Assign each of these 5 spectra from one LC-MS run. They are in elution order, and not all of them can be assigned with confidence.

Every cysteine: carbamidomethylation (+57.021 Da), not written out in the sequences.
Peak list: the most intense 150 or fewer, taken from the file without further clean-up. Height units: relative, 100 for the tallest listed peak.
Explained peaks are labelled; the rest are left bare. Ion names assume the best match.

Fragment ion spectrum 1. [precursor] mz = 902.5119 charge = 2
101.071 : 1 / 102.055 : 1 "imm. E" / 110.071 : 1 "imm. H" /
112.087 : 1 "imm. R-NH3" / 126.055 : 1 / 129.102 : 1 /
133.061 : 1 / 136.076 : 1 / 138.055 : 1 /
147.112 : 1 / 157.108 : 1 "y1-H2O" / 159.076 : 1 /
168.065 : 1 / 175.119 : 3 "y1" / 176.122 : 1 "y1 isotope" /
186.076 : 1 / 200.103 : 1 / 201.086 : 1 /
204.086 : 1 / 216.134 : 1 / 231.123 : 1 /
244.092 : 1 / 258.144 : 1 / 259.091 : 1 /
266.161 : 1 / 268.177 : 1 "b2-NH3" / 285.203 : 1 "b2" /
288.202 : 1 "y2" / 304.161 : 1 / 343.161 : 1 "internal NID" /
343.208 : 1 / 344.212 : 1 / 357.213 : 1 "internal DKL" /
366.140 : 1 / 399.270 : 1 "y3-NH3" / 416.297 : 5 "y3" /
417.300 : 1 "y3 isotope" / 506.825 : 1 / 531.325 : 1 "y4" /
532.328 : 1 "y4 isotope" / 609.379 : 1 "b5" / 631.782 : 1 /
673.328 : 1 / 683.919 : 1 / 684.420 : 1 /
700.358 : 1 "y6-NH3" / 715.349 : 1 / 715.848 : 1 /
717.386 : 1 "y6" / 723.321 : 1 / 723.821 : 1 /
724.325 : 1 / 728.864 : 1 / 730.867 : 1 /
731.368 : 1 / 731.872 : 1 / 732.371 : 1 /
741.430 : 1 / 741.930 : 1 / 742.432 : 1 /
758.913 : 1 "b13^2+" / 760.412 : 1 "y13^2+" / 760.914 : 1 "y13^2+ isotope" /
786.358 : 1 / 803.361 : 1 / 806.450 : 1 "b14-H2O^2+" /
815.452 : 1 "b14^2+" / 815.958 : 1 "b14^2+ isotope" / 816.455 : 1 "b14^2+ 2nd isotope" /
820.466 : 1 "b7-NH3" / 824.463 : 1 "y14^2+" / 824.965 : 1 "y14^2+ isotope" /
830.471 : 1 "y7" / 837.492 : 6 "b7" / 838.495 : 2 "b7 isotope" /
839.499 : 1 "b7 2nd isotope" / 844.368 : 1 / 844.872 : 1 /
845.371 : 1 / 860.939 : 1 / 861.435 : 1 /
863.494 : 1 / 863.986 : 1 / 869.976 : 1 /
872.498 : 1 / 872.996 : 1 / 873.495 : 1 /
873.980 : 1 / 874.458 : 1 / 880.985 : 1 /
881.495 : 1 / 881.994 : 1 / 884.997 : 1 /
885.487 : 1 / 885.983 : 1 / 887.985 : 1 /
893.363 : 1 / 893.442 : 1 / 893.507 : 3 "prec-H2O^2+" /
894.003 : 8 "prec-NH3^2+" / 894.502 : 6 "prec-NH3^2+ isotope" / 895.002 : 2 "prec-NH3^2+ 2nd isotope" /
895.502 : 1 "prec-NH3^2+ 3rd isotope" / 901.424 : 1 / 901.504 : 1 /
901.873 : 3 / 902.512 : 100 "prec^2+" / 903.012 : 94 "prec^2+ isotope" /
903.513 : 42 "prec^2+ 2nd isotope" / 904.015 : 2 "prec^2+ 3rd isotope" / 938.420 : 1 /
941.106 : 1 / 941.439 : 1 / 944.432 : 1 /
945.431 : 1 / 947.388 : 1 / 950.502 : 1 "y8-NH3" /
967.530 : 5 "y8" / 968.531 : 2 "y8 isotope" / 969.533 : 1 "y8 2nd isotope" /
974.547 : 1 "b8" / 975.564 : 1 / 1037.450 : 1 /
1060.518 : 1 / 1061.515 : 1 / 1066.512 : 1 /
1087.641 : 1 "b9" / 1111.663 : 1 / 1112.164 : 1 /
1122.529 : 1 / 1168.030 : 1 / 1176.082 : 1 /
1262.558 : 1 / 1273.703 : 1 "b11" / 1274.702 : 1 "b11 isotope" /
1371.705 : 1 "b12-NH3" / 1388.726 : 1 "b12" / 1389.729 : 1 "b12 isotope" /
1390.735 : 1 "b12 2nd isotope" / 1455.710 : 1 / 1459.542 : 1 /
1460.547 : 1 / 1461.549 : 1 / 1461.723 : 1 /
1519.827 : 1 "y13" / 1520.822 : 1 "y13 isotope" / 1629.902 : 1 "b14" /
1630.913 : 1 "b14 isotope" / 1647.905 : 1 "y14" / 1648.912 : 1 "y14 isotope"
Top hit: RKPLNIDHLGEDKLR
Chance of being right: 99%
Runners-up: -

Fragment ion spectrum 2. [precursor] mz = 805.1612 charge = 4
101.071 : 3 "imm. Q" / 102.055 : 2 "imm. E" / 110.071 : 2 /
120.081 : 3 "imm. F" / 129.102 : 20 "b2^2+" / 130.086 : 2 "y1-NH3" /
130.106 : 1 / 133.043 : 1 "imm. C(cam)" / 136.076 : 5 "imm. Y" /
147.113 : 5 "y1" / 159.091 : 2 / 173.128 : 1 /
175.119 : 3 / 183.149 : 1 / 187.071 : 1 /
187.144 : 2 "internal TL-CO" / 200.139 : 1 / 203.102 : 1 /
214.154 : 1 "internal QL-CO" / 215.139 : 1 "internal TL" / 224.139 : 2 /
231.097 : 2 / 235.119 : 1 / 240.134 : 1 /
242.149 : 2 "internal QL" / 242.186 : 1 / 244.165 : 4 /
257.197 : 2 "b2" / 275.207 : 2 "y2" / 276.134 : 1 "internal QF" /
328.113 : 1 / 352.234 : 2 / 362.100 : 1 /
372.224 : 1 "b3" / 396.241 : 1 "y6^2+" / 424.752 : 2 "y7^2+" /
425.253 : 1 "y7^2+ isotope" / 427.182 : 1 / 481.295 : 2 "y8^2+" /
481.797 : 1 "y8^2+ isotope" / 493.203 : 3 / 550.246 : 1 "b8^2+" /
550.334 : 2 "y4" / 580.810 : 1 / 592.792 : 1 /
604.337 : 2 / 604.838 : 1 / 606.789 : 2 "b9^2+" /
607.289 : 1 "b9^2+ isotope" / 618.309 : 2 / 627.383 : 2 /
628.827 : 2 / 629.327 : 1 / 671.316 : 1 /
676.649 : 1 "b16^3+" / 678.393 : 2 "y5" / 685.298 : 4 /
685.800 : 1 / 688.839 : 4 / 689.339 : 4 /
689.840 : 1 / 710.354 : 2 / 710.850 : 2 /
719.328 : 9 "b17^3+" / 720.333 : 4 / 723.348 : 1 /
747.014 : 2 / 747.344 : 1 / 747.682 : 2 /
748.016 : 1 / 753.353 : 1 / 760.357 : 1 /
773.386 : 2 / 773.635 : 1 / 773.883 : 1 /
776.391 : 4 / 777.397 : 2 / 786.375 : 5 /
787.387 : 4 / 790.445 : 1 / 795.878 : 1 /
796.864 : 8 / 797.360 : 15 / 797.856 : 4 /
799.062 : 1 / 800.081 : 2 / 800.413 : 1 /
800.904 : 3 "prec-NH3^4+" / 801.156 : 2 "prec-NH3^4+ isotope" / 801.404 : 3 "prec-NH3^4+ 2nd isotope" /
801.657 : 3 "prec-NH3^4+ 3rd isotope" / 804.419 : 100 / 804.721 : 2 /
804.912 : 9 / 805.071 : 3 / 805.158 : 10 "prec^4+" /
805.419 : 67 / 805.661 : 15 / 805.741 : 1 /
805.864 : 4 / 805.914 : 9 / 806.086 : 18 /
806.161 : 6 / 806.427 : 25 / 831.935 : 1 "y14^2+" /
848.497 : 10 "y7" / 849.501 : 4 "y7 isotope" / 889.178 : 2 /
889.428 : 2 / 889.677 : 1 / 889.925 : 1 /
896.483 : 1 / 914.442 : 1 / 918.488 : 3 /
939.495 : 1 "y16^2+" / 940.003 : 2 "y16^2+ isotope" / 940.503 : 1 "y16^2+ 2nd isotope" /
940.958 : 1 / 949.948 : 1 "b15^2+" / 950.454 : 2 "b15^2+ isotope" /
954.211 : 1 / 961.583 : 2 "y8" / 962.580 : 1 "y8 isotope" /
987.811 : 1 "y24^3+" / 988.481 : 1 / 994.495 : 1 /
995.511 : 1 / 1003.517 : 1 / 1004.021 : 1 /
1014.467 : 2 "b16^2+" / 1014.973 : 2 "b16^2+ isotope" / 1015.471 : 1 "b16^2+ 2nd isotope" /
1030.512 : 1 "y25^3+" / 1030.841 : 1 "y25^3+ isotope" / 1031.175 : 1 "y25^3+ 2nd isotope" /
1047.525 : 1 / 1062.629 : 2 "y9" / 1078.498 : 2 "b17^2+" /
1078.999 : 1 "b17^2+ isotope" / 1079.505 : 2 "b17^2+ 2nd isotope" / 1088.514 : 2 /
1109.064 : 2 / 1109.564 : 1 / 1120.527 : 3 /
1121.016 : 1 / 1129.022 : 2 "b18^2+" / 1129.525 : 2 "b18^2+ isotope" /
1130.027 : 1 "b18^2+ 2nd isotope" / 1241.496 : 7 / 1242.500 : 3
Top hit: KKDFEYCQLQSKVEDEQTLGLQFQKK
Chance of being right: 99%
Runners-up: -

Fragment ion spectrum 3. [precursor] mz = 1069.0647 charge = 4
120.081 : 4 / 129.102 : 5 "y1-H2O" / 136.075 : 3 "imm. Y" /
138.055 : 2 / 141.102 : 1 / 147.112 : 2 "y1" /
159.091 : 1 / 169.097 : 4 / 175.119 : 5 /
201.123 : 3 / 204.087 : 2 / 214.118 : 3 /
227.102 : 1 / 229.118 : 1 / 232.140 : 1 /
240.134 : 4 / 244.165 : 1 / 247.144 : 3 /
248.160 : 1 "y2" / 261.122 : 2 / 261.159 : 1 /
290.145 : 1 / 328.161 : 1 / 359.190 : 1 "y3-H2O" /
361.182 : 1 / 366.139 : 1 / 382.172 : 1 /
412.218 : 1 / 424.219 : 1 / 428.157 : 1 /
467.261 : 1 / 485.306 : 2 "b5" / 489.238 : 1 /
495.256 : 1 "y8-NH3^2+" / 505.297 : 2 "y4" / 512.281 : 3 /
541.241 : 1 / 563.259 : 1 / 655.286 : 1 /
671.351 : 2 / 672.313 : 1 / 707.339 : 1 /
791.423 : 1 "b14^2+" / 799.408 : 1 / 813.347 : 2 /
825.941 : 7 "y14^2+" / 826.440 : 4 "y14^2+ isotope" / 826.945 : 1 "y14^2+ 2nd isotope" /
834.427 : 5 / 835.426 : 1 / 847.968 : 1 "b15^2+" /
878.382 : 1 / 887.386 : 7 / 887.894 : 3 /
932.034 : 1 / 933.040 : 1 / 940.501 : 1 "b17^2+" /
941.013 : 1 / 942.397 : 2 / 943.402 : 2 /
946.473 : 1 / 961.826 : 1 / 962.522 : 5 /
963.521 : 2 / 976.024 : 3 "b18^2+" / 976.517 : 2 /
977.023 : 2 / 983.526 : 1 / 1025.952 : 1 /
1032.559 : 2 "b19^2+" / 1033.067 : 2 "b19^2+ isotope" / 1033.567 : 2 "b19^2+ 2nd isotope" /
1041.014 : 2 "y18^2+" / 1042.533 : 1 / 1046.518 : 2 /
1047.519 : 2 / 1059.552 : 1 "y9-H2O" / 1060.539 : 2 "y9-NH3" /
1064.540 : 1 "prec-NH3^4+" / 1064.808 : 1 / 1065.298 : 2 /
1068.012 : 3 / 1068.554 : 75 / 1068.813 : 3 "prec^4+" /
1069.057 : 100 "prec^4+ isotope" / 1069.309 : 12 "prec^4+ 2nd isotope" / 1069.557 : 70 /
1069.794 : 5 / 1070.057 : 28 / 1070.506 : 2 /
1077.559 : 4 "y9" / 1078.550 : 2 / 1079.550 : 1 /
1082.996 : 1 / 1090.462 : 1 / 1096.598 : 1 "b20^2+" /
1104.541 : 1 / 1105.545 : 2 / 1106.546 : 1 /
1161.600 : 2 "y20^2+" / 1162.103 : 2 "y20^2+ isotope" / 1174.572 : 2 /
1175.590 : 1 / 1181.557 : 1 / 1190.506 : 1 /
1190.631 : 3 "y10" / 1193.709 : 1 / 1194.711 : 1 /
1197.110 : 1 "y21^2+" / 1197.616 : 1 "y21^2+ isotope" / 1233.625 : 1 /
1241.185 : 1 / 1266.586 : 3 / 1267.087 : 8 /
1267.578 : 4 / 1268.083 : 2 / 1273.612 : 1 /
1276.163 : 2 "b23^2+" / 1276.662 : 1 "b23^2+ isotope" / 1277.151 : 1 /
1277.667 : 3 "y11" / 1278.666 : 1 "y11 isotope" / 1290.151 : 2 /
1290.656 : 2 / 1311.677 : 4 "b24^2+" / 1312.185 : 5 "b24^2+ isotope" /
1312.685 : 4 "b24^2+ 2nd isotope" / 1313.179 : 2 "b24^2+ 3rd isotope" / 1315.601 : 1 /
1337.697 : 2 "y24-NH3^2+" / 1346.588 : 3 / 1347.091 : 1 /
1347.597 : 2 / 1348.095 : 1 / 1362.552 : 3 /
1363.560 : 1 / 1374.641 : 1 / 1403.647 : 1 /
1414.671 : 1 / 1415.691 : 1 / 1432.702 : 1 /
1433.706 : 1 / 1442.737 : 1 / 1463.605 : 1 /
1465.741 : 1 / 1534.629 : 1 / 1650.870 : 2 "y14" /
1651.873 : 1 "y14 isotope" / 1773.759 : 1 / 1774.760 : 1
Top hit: KVSGIKEEIKEPENINAALQETEAPYISIACDLIKETK at M+1
Chance of being right: 90%
Runners-up: -

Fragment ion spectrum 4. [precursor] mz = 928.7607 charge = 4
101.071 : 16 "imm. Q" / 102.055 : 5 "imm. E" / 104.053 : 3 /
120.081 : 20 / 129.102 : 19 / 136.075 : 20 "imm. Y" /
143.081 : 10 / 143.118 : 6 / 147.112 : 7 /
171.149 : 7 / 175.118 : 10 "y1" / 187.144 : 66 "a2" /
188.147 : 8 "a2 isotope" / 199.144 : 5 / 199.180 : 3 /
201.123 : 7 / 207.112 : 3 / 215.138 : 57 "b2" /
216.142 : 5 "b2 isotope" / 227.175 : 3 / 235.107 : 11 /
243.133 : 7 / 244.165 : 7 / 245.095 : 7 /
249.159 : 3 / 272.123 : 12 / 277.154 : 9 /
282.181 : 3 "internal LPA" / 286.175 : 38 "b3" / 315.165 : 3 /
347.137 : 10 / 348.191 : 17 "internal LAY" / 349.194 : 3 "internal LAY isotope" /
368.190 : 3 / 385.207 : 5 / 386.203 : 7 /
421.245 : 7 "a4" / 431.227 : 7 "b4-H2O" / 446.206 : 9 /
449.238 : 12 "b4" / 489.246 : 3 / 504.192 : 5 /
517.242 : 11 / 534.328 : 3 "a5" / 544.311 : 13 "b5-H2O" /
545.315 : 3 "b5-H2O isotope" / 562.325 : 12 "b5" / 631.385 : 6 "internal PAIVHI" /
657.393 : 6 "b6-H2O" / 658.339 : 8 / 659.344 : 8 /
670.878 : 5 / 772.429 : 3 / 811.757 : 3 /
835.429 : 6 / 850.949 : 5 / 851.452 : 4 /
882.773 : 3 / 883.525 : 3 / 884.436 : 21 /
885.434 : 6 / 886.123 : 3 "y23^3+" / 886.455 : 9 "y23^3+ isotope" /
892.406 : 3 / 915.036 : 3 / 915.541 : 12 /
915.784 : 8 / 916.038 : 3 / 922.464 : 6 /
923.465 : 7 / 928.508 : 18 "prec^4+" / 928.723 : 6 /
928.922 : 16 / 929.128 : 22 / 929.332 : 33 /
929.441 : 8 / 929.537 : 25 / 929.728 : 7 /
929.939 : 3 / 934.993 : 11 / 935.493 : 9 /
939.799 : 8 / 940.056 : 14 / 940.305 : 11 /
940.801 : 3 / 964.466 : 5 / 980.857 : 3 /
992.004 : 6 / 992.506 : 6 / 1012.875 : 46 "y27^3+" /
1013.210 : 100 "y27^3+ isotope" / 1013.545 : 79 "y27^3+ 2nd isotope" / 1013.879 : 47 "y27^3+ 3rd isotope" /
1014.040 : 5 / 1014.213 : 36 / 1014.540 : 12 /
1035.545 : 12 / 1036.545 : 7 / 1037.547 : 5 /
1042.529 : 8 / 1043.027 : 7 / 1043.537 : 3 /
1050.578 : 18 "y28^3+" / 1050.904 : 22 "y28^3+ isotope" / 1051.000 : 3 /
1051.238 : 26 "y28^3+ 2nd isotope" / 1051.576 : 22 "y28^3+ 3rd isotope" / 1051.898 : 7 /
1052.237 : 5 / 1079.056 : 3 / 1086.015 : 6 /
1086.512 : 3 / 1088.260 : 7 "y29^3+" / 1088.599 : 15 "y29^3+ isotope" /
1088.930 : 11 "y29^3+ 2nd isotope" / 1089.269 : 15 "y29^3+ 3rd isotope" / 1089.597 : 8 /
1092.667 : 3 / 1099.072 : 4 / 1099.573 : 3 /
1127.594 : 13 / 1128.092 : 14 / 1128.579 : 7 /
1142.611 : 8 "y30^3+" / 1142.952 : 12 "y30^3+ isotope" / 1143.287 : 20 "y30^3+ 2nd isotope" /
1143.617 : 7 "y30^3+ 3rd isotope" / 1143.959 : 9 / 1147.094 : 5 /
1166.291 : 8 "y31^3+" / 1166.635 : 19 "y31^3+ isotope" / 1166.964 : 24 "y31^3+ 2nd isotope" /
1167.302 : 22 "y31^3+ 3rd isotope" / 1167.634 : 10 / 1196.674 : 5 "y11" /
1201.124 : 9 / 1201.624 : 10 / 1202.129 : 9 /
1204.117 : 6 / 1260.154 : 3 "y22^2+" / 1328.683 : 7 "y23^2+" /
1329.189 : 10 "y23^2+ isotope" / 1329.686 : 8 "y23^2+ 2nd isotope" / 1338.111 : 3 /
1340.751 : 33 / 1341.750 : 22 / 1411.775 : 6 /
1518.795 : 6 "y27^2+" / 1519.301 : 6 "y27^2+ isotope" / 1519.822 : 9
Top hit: TLAYLLPAIVHINHQPYLERGDGPICLVLAPTR at M+1
Chance of being right: 75%
Runners-up: TLAYLLPAIVHINHQ[Deamidated]PYLERGDGPICLVLAPTR (confidence 10%)
Likely interfering peptide: MSQVAPSLSALIGEAVGAR/2 at m/z 929.00, with 347.137 is b3; 446.206 is b4; 517.242 is b5; 659.344 is y7; 772.429 is y8; 1340.751 is y14; 1411.775 is y15

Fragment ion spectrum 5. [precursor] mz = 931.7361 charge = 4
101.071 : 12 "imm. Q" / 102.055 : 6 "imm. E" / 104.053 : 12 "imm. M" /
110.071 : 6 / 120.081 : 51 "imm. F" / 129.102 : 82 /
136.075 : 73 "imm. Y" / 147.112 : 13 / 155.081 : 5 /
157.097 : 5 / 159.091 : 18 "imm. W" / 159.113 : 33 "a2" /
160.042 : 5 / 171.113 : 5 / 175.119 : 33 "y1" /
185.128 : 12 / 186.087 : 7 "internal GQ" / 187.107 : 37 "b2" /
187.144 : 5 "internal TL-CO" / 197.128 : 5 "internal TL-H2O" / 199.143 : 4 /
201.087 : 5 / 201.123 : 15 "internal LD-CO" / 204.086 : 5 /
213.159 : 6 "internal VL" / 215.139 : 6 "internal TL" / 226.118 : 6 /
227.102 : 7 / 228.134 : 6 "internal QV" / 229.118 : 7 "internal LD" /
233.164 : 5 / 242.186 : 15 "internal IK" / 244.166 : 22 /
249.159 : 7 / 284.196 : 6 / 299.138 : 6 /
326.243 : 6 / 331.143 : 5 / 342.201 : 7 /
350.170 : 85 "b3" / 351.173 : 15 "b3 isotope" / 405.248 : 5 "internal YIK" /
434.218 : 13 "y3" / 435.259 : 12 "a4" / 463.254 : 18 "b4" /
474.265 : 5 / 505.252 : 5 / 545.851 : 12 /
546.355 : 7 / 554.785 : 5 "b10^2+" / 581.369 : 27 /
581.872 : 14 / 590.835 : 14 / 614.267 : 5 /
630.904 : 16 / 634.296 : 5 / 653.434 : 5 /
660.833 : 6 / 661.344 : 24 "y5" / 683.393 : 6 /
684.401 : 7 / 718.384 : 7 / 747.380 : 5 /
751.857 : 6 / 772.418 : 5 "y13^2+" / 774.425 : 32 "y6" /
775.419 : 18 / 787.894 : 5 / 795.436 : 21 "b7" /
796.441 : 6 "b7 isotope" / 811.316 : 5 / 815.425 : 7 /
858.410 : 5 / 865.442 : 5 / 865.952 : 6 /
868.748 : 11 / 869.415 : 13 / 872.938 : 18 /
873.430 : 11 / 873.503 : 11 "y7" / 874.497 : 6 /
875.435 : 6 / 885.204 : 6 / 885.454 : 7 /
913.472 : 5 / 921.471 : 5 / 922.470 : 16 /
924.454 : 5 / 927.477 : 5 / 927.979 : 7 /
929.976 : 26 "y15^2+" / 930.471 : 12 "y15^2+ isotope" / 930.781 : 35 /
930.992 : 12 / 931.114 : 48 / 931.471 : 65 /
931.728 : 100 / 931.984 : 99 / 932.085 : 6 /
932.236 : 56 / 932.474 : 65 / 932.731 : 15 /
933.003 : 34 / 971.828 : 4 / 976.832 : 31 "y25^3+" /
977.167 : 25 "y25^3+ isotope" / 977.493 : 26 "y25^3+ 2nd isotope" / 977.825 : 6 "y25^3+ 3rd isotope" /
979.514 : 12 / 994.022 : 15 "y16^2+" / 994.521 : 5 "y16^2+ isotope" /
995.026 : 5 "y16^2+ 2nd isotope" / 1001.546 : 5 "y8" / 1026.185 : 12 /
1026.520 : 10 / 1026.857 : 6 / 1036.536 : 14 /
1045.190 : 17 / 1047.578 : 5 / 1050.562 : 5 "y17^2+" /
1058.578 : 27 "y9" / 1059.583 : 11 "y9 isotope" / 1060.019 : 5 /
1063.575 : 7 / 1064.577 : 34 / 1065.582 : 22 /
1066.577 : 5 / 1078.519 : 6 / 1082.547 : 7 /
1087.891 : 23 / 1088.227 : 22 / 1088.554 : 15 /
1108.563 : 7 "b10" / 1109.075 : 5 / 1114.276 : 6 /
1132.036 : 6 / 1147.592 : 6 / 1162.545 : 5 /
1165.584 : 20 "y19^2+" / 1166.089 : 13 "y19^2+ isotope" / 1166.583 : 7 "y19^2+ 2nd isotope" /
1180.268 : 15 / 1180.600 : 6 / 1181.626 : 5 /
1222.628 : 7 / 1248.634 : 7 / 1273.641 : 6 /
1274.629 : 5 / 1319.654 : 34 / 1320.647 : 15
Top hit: SVYIKGFPTDATLDDIKEWLEDKGQVLNIQMR at M+1
Chance of being right: 90%
Runners-up: -

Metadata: The sample material stems from Homo sapiens. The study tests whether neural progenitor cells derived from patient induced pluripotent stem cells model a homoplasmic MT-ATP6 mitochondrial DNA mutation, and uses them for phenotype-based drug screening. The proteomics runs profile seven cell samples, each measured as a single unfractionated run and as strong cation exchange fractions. Protein digestion was performed with trypsin. MS/MS fragmentation: HCD.